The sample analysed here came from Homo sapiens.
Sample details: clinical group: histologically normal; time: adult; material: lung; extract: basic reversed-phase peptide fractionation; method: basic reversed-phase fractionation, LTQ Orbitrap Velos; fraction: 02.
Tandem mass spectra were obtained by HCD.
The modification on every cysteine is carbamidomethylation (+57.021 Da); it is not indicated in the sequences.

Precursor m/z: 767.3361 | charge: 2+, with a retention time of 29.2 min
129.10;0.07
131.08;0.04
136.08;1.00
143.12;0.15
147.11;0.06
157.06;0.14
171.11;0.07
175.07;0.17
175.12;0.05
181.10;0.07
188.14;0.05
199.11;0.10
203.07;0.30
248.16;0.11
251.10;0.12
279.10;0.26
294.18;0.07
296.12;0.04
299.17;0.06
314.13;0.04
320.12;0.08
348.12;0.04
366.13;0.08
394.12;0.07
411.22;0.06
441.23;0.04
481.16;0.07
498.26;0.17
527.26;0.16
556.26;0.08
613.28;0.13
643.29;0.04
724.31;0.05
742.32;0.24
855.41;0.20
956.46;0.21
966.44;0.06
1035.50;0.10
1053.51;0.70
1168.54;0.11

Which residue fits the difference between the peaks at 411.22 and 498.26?
Gap 87.04: serine (S), residue mass 87.03.

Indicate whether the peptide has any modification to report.
The answer is no.

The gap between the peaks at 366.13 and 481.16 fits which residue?
The residue matching the gap of 115.03 is aspartate (D), residue mass 115.03.

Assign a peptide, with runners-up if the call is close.
SDYDPTIEDSYTK (confident, 99%)

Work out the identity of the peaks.
  147.11 y1
  248.16 y2
  411.22 y3
  498.26 y4
  613.28 y5
  742.32 y6
  855.41 y7
  956.46 y8
  1053.51 y9
  527.26 y9(2+)
  1168.54 y10
  203.07 b2
  366.13 b3
  481.16 b4
  129.10 y1-H2O
  724.31 y6-H2O
  1035.50 y9-H2O
  348.12 b3-H2O
  175.07 a2
  171.11 PT-CO internal
  181.10 PT-H2O internal
  199.11 PT internal
  251.10 SY internal
  279.10 DY internal
  296.12 DPT-H2O internal
  314.13 DPT internal
  394.12 DYD internal
  441.23 PTIE internal
  556.26 PTIED internal
  643.29 PTIEDS internal
  136.08 Y immonium

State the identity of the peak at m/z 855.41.
What appears at m/z 855.41 is y7, namely the last 7 residues (IEDSYTK), charge 1+.

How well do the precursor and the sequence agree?
A theoretical m/z of 767.3332 puts the error at +3.8 ppm.

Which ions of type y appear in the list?
y1, y2, y3, y4, y5, y6, y7, y8, y9 and y10.